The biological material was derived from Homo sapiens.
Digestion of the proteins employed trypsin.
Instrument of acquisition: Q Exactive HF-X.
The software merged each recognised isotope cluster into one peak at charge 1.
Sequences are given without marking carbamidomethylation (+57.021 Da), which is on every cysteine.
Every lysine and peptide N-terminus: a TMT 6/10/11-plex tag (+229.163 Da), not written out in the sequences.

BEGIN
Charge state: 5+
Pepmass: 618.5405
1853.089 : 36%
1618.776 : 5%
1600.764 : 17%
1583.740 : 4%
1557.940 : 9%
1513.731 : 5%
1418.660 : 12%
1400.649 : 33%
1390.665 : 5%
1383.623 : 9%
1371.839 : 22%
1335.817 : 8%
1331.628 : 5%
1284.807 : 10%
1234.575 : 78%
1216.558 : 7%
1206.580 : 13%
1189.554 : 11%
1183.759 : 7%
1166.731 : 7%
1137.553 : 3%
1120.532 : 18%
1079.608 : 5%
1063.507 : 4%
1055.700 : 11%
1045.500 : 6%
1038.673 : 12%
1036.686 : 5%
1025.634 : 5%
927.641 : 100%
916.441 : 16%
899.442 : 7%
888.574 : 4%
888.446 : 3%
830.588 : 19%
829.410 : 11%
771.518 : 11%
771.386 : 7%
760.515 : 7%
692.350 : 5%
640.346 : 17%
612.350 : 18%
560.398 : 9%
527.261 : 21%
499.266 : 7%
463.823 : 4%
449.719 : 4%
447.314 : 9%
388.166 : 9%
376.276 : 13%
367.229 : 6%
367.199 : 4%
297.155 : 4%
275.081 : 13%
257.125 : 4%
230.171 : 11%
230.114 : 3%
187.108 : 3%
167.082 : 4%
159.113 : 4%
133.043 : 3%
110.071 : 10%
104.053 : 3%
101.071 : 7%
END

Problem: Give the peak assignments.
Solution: 927.641 y4; 1234.575 b9; 1400.649 b11-18; 1371.839 y8; 830.588 y3; 1120.532 b8; 1600.764 b13-18; 916.441 b6; 1206.580 a9; 376.276 y1; 1038.673 y5-17; 1418.660 b11; 829.410 b5; 230.171 whole tag; 1055.700 y5; 110.071 imm H; 1284.807 y7; 1557.940 y10; 1216.558 b9-18; 1166.731 y6-17; 101.071 imm Q; 1183.759 y6; 1045.500 b7-18; 1390.665 a11; 1618.776 b13; 692.350 b4; 1331.628 b10; 1513.731 b12-18; 159.113 int(SV-28); 449.719 b6-18^2; 1063.507 b7; 257.125 int(QQ); 187.108 int(SV); 230.114 int(TQ); 104.053 imm M; 888.446 a6

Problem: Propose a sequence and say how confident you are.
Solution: METTHSFGNPSISVSTQQPPKK
Probability: 99%
Not ruled out: nothing close

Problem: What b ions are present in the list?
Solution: b4, b5, b6, b7, b8, b9, b10, b11 and b13.

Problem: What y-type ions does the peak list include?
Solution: y1, y3, y4, y5, y6, y7, y8 and y10.

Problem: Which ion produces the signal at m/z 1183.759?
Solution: m/z 1183.759 is labelled y6, which refers to the last 6 residues (QQPPKK), charge 1+.